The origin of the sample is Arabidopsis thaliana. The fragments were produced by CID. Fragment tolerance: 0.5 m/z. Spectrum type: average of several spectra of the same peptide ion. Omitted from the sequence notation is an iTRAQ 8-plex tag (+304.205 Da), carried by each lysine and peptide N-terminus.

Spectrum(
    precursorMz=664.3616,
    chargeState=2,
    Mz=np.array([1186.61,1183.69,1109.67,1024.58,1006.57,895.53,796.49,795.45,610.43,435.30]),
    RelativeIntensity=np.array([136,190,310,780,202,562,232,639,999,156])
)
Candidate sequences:
  EVADYLGTR: 60%
Marked peaks: {"y7": 795.45, "y7+i": 796.49}